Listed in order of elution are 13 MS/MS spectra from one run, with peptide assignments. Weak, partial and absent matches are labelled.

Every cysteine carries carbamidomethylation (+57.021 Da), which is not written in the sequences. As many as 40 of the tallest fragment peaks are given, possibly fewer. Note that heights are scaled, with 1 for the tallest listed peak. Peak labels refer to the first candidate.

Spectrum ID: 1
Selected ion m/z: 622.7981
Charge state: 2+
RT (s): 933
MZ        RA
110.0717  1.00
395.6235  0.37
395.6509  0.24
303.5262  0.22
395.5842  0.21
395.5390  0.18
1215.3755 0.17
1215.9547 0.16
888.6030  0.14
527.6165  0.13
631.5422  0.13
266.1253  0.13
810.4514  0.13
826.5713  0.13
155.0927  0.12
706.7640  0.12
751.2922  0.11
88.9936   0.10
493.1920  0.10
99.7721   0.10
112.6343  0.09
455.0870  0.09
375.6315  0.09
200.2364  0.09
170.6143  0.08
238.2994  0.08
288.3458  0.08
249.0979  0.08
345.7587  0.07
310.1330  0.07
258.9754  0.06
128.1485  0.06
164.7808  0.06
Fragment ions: nothing assigned
Candidates, best first: no peptide assigned

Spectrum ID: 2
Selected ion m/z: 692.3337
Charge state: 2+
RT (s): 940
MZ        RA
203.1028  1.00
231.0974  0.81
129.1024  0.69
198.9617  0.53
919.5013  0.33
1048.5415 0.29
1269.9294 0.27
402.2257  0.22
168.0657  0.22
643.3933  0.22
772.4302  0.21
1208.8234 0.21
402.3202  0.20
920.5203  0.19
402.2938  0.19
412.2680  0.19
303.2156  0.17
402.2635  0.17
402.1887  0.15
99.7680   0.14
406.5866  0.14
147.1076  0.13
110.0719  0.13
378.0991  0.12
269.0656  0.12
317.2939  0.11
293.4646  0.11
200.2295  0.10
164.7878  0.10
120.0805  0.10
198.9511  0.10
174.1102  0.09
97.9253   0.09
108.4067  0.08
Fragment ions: nothing assigned
Candidates, best first: no peptide assigned

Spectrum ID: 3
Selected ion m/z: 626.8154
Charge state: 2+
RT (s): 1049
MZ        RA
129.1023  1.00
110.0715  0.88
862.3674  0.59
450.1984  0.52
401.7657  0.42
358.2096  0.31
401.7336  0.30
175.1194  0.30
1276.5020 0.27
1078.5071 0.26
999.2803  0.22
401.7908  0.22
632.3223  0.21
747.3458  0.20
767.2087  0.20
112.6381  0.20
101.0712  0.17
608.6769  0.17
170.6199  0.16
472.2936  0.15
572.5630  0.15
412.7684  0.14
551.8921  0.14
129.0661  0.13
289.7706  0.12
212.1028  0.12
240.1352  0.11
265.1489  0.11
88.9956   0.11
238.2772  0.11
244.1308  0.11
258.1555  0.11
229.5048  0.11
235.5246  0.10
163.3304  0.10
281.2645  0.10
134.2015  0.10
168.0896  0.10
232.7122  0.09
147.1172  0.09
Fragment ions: nothing assigned
Candidates, best first: unassigned

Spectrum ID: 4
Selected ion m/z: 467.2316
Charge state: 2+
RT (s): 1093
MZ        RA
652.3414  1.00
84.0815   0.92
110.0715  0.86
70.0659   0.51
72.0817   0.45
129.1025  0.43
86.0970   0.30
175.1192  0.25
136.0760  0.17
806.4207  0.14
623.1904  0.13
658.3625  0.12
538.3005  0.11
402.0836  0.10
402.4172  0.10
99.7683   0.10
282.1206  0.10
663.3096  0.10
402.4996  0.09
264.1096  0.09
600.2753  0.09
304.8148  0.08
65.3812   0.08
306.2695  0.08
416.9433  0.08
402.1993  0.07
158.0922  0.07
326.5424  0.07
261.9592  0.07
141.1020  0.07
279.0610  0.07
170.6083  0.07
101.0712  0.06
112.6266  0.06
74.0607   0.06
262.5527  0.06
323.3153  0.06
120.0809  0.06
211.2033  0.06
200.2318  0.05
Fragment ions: 175.1192 [y1 +R] | 538.3005 [y4 +LSY] | 652.3414 [y5 +N] | 282.1206 [b3 +SGH] | 158.0922 [y1-NH3] | 264.1096 [b3-H2O] | 86.0970 [immonium L/I] | 110.0715 [immonium H] | 136.0760 [immonium Y]
Candidates, best first:
  SGHNLSYR [55%]

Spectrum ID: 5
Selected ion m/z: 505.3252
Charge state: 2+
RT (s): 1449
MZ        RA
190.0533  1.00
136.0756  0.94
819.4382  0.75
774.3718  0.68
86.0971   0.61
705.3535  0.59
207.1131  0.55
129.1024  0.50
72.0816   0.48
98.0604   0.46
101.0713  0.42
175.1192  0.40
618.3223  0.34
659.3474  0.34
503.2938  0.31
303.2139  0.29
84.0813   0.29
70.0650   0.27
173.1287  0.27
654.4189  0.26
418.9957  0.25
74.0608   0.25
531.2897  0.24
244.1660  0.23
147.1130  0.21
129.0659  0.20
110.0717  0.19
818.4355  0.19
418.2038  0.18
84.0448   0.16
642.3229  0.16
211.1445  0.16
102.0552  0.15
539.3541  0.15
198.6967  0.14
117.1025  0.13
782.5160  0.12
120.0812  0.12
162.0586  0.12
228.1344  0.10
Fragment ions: 147.1130 [y1 +K] | 244.1660 [y2 +P] | 654.4189 [y6] | 782.5160 [y7 +K] | 228.1344 [b2 +VQ] | 129.1024 [y1-H2O] | 539.3541 [y5-H2O] | 70.0650 [immonium P] | 72.0816 [immonium V] | 74.0608 [immonium T] | 84.0448 [immonium Q-NH3] | 84.0813 [immonium K-NH3] | 86.0971 [immonium L/I] | 101.0713 [immonium Q]
Candidates, best first:
  VQKPITVPK [55%]

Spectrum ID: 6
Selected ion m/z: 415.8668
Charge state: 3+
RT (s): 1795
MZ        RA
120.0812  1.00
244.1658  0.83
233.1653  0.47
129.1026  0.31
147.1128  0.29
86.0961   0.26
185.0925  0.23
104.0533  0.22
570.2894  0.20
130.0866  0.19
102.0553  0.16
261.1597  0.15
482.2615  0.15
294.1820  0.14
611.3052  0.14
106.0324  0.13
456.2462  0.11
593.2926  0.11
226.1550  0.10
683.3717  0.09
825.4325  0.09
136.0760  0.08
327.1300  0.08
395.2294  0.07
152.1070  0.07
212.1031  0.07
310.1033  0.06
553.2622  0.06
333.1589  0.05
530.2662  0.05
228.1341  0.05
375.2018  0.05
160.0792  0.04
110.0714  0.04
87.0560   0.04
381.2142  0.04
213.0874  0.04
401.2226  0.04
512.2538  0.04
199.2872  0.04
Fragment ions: 147.1128 [y1 +K] | 456.2462 [y4 +PPD] | 570.2894 [y5 +N] | 683.3717 [y6 +I] | 129.1026 [y1-H2O] | 130.0866 [y1-NH3] | 553.2622 [y5-NH3] | 102.0553 [a1] | 86.0961 [immonium L/I] | 87.0560 [immonium N] | 104.0533 [immonium M]
Candidates, best first:
  ESSQMINPPDK [75%]
  ESSQMINPDPK [10%]

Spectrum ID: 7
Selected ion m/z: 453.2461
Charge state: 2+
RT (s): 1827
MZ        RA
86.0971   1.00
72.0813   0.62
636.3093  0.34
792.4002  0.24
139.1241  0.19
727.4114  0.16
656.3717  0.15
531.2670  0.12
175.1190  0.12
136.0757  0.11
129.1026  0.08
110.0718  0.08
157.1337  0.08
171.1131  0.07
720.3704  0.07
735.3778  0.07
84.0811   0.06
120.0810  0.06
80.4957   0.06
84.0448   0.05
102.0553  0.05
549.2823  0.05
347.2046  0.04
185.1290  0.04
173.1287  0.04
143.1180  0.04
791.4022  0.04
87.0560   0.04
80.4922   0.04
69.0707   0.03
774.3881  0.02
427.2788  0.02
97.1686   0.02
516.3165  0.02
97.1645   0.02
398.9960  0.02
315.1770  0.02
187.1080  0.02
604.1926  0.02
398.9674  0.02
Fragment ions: 175.1190 [y1 +R] | 735.3778 [y6] | 792.4002 [y7 +G] | 171.1131 [b2 +IG] | 531.2670 [b5 +MQT] | 774.3881 [y7-H2O] | 143.1180 [a2] | 84.0448 [immonium Q-NH3] | 86.0971 [immonium L/I]
Candidates, best first:
  IGMQTSLR [45%]

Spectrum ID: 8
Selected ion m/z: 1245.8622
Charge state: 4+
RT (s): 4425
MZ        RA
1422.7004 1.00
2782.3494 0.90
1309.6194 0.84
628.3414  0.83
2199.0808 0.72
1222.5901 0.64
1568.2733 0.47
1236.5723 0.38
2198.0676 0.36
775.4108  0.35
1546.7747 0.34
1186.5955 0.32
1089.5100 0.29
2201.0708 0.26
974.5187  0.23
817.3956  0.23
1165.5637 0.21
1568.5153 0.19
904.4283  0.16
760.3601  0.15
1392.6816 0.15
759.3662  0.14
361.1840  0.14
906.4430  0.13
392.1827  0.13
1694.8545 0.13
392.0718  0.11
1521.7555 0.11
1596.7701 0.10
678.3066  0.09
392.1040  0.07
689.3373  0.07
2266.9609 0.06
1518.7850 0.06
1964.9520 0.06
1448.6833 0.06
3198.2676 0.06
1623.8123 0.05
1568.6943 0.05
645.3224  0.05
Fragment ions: nothing assigned
Candidates, best first: unassigned

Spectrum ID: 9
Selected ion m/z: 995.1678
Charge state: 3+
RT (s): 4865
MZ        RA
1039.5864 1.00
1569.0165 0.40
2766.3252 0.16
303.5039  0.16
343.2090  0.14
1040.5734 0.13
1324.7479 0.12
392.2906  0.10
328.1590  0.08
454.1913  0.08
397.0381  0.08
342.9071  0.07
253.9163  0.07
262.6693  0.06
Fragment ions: nothing assigned
Candidates, best first: no reliable match

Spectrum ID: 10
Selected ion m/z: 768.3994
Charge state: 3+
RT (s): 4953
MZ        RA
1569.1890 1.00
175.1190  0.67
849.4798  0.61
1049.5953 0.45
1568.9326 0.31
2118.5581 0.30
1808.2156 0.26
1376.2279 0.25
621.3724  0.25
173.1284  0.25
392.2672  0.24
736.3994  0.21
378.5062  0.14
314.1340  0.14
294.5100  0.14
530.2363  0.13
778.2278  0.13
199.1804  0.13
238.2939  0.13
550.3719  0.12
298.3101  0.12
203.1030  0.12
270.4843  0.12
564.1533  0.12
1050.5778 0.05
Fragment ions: 175.1190 [y1 +R] | 621.3724 [y5] | 736.3994 [y6 +D] | 849.4798 [y7 +L] | 1049.5953 [y9 +SI] | 203.1030 [b2 +TT]
Candidates, best first:
  TTSDIVSSGFASTSILDYLVAR [90%]
Elemental formula: C101H163N25O36; Monoisotopic mass: 2302.1693 Da; Cleavages seen: 6 of 21

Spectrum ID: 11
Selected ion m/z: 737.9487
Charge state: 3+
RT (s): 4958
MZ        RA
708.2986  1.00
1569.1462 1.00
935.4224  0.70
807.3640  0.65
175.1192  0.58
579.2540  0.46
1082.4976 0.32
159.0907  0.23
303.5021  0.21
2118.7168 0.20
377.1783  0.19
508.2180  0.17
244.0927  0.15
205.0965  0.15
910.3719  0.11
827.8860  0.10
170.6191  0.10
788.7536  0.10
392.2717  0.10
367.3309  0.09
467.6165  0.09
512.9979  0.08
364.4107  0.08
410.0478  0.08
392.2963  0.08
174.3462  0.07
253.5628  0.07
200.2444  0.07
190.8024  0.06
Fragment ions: nothing assigned
Candidates, best first: unidentified

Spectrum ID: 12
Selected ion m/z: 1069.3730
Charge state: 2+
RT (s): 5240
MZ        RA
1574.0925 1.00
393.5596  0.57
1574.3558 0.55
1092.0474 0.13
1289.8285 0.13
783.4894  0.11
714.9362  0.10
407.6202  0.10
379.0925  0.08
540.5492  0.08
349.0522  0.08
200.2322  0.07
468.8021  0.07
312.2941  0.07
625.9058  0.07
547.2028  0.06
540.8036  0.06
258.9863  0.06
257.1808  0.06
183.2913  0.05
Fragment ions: nothing assigned
Candidates, best first: none found

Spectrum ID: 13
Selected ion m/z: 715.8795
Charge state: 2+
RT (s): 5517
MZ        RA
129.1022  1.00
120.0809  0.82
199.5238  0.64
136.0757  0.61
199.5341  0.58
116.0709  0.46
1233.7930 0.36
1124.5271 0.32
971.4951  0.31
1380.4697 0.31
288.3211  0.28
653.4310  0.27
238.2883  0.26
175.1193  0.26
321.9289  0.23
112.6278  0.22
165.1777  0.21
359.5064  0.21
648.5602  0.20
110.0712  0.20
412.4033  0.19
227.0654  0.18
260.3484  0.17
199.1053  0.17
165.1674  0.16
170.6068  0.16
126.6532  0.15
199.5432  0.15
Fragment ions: nothing assigned
Candidates, best first: not identified

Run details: Sampled organism(s): Schistosoma mansoni. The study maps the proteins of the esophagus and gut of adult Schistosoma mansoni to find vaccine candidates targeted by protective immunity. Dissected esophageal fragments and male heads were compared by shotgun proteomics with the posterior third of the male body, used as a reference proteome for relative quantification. Sample conditions: material: esophageal fragment; time: adult, 45 days after mouse infection. The peptides result from digestion with trypsin.